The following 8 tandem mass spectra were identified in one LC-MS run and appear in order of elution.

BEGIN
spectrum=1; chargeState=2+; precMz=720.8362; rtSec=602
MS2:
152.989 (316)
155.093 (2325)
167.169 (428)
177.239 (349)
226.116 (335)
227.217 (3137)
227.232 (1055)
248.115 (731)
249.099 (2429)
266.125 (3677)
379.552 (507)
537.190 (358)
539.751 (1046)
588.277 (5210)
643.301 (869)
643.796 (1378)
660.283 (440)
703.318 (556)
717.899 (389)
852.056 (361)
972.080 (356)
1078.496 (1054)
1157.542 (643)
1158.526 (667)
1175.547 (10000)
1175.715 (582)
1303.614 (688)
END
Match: HQPPSSHTSSGYR - 90%
Formula: C60H89N21O21
Monoisotopic mass: 1439.6542 Da
Bonds covered: 3 of 12
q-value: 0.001
Peak assignments: b2-H2O at 248.115 | b2-NH3 at 249.099 | b2 at 266.125 | y10^2+ at 539.751 | y11^2+ at 588.277 | y12-H2O^2+ at 643.301 | y12-NH3^2+ at 643.796 | y10 at 1078.496 | y11-H2O at 1157.542 | y11-NH3 at 1158.526 | y11 at 1175.547 | y12 at 1303.614

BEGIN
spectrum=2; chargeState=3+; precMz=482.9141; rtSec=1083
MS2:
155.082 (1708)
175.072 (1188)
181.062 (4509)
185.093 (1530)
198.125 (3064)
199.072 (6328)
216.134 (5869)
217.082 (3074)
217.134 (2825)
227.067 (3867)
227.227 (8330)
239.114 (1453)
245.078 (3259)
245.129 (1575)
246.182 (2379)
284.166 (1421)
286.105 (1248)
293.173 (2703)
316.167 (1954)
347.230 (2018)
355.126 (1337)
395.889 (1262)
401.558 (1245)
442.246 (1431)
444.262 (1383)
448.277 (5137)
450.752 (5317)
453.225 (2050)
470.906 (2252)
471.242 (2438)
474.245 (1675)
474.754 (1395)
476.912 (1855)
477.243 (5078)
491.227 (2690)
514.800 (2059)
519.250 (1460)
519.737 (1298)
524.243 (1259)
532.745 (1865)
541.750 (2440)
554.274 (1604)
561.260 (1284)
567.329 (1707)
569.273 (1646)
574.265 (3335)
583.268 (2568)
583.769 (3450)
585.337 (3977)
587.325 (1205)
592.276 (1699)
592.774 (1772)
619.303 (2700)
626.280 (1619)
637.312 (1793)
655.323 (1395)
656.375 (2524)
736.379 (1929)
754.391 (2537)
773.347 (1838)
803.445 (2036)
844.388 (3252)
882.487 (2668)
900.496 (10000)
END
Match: EDSSKPFAHTTVK - 99%
Formula: C63H99N17O22
Monoisotopic mass: 1445.7151 Da
Bonds covered: 9 of 12
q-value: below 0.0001
Peak assignments: internal-SS at 175.072 | internal-SK-H2O at 198.125 | internal-SK at 216.134 | a2 at 217.082 | internal-PF-CO at 217.134 | b2-H2O at 227.067 | internal-HT at 239.114 | b2 at 245.078 | internal-PF at 245.129 | y2 at 246.182 | y5-H2O^2+ at 284.166 | y5^2+ at 293.173 | internal-PFA at 316.167 | y3 at 347.230 | y11^3+ at 401.558 | internal-KPFA at 444.262 | y4 at 448.277 | y8^2+ at 450.752 | internal-PFAH at 453.225 | parent-H2O^3+ at 476.912 | parent-NH3^3+ at 477.243 | b9-H2O^2+ at 491.227 | y9^2+ at 514.800 | b10-H2O^2+ at 541.750 | internal-PFAHT at 554.274 | y5-H2O at 567.329 | y5 at 585.337 | b11-H2O^2+ at 592.276 | b11-H2O^2+ iso1 at 592.774 | b6-H2O at 626.280 | internal-PFAHTT at 655.323 | y6 at 656.375 | b7-H2O at 773.347 | y7 at 803.445 | b8-H2O at 844.388 | y8-H2O at 882.487 | y8 at 900.496

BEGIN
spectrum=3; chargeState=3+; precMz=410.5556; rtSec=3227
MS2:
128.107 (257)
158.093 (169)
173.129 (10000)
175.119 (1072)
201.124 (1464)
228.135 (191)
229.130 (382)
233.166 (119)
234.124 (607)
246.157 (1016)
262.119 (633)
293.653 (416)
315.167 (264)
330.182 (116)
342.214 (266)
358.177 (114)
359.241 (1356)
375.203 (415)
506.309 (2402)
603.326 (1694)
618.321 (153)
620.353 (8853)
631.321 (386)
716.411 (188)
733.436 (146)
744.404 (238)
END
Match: LSNLQDEALAR - 85%; alternatively other - 15%
Formula: C51H88N16O19
Monoisotopic mass: 1228.6412 Da
Bonds covered: 5 of 10
Peak assignments: y1-NH3 at 158.093 | a2 at 173.129 | y1 at 175.119 | b2 at 201.124 | internal-NL at 228.135 | y2-NH3 at 229.130 | y2 at 246.157 | b3 at 315.167 | y3-NH3 at 342.214 | y3 at 359.241

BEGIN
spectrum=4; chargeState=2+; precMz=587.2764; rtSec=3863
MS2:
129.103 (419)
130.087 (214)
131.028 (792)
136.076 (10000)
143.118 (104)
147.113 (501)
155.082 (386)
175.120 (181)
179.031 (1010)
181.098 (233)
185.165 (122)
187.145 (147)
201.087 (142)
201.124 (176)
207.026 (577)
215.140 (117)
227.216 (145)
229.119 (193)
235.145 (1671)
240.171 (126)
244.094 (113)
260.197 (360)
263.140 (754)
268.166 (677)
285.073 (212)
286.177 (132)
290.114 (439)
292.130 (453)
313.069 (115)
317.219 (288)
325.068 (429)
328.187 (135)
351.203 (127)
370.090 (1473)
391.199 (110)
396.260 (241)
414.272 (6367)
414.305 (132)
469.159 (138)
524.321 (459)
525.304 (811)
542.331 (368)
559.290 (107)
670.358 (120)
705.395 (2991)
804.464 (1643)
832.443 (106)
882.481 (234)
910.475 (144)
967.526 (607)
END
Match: GC[+45.9877]YVYQPGLK - 90%
Peak assignments: y1-H2O at 129.103 | y1-NH3 at 130.087 | Imm-Y at 136.076 | y1 at 147.113 | internal-PG at 155.082 | a2 at 179.031 | b2 at 207.026 | internal-YV-CO at 235.145 | y2 at 260.197 | internal-YV at 263.140 | internal-PGL at 268.166 | internal-C[+45.9877]Y-CO at 285.073 | internal-YQ at 292.130 | internal-C[+45.9877]Y at 313.069 | y3 at 317.219 | b3 at 370.090 | internal-VYQ at 391.199 | y4-H2O at 396.260 | y4 at 414.272 | b4 at 469.159 | y5-NH3 at 525.304 | y5 at 542.331 | y6 at 705.395 | y7 at 804.464 | y8 at 967.526

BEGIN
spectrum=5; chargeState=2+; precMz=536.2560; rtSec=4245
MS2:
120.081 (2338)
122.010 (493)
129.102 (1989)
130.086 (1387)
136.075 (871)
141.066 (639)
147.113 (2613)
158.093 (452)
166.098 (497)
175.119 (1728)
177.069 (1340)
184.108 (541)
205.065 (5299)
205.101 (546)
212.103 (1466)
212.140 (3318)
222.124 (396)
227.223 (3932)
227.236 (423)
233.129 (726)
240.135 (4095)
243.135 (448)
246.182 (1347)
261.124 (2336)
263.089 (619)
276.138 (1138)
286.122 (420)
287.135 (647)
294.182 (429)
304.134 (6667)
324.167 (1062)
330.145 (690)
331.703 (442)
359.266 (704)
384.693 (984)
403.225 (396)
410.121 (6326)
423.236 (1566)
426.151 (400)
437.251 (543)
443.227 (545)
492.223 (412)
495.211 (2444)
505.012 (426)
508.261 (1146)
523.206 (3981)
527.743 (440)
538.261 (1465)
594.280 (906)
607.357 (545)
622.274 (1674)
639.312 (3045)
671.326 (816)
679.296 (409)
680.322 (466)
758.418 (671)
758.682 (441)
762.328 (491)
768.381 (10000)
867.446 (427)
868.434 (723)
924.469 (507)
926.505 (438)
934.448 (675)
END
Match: M[+15.9949]GVPYC[+45.9877]IVK - 90%
Peak assignments: y1-H2O at 129.102 | y1-NH3 at 130.086 | Imm-Y at 136.075 | b2-CH4SO at 141.066 | y1 at 147.113 | a2 at 177.069 | b2 at 205.065 | b3-CH4SO at 240.135 | y2 at 246.182 | a3 at 276.138 | b3-H2O at 286.122 | b3 at 304.134 | y3 at 359.266 | y6^2+ at 384.693 | internal-PYC[+45.9877] at 410.121 | internal-YC[+45.9877]I at 426.151 | y4 at 508.261 | internal-PYC[+45.9877]I at 523.206 | parent-NH3^2+ at 527.743 | internal-PYC[+45.9877]IV at 622.274 | y5 at 671.326 | b7-CH4SO at 762.328 | y6 at 768.381 | y7 at 867.446 | y8 at 924.469

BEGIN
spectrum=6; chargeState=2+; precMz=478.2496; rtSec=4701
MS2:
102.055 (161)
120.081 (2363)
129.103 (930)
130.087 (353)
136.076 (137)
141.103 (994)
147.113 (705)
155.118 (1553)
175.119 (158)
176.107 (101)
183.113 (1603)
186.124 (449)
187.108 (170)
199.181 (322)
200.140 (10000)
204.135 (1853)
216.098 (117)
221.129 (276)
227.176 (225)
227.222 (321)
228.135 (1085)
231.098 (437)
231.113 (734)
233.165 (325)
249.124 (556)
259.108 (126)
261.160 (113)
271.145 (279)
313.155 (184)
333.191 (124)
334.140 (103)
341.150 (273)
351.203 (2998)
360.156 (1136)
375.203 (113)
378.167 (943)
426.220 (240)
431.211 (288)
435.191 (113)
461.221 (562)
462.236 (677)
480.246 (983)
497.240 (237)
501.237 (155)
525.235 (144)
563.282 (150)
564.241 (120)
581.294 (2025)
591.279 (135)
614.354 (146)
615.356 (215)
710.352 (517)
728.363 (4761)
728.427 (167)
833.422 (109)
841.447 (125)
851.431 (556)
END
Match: NIFTEFGK - 99%
Formula: C45H66N10O13
Monoisotopic mass: 954.4811 Da
Bonds covered: 7 of 7
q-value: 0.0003
Peak assignments: Imm-E at 102.055 | Imm-F at 120.081 | y1-H2O at 129.103 | y1-NH3 at 130.087 | y1 at 147.113 | y2-H2O at 186.124 | y2-NH3 at 187.108 | a2 at 200.140 | y2 at 204.135 | internal-FT-CO at 221.129 | b2 at 228.135 | internal-TE at 231.098 | internal-FT-H2O at 231.113 | internal-IF-CO at 233.165 | internal-FT at 249.124 | internal-IF at 261.160 | y3-H2O at 333.191 | internal-EFG at 334.140 | y3 at 351.203 | internal-FTE-H2O at 360.156 | b3 at 375.203 | internal-FTE at 378.167 | internal-TEFG at 435.191 | y4-H2O at 462.236 | y4 at 480.246 | internal-FTEF at 525.235 | y5-H2O at 563.282 | y5 at 581.294 | y6-H2O at 710.352 | y6 at 728.363 | y7 at 841.447

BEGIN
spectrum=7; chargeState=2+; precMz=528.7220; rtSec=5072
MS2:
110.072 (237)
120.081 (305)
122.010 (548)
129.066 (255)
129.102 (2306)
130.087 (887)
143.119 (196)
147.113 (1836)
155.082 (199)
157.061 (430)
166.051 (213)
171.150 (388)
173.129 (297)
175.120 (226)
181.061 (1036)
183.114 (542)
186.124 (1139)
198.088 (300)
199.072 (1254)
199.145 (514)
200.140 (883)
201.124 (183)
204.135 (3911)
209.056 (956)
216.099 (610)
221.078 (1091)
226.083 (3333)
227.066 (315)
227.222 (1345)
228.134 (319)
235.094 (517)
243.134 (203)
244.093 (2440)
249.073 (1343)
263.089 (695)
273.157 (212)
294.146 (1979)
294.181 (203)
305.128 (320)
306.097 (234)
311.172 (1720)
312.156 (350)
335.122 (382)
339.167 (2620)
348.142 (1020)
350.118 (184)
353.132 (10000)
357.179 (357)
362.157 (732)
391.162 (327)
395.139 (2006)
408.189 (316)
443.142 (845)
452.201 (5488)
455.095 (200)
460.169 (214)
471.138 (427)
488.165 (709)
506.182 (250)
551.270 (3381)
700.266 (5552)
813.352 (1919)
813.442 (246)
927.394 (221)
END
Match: ENLC[+45.9877]VVC[+45.9877]GK - 90%
Peak assignments: y1-H2O at 129.102 | y1-NH3 at 130.087 | y1 at 147.113 | internal-VV-CO at 171.150 | y2-H2O at 186.124 | internal-VV at 199.145 | internal-NL-CO at 200.140 | y2 at 204.135 | a2 at 216.099 | internal-C[+45.9877]V-CO at 221.078 | b2-H2O at 226.083 | b2-NH3 at 227.066 | internal-NL at 228.134 | internal-LC[+45.9877]-CO at 235.094 | b2 at 244.093 | internal-C[+45.9877]V at 249.073 | internal-LC[+45.9877] at 263.089 | internal-VC[+45.9877]G at 306.097 | y3-H2O at 335.122 | b3-H2O at 339.167 | internal-C[+45.9877]VV at 348.142 | y3 at 353.132 | b3 at 357.179 | internal-LC[+45.9877]V at 362.157 | y4 at 452.201 | b4-H2O at 488.165 | y5 at 551.270 | y6 at 700.266 | y7 at 813.352 | y8 at 927.394

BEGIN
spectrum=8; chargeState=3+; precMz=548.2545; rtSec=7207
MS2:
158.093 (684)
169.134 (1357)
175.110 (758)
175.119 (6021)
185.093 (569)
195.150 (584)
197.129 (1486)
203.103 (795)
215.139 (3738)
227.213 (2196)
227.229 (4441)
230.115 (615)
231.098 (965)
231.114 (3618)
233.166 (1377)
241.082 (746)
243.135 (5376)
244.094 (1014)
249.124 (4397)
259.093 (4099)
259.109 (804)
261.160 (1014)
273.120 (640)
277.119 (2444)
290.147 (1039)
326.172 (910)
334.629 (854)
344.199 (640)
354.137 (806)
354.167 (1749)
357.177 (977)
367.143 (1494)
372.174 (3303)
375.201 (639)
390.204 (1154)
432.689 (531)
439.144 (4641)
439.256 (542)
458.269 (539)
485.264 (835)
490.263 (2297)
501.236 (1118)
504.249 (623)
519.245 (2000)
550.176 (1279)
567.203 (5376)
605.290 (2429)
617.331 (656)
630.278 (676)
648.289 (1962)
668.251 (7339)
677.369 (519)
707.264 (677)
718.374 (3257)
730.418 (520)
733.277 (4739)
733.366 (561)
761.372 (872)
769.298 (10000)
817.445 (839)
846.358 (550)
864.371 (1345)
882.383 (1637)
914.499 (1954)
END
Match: EFLEELLTTQC[+45.9877]DR - 90%
Peak assignments: y1-NH3 at 158.093 | internal-TT-CO at 175.110 | y1 at 175.119 | internal-TT-H2O at 185.093 | internal-LT-H2O at 197.129 | internal-TT at 203.103 | internal-LT at 215.139 | internal-TQ at 230.115 | internal-EE-CO at 231.098 | internal-FL-CO at 233.166 | internal-EE-H2O at 241.082 | internal-LE at 243.135 | a2 at 249.124 | internal-EE at 259.093 | b2-H2O at 259.109 | internal-FL at 261.160 | y2-NH3 at 273.120 | b2 at 277.119 | y2 at 290.147 | y5^2+ at 334.629 | b3 at 390.204 | y7-H2O^2+ at 432.689 | y3 at 439.144 | internal-LEEL at 485.264 | b4-H2O at 501.236 | b4 at 519.245 | y4-NH3 at 550.176 | y4 at 567.203 | b5-H2O at 630.278 | b5 at 648.289 | y5 at 668.251 | b6 at 761.372 | y6 at 769.298 | y7-H2O at 864.371 | y7 at 882.383

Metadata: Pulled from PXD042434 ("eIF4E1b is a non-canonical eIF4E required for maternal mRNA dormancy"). Origin (species): Danio rerio. Anti-GFP agarose immunoprecipitation from oocyte or embryo lysates, on-bead tryptic digestion; nanoLC (PepMap C18, 120 min gradient) on Orbitrap Exploris 480 or Orbitrap Eclipse with FAIMS, data-dependent acquisition. The digest was prepared with trypsin. Fragmentation was done with HCD.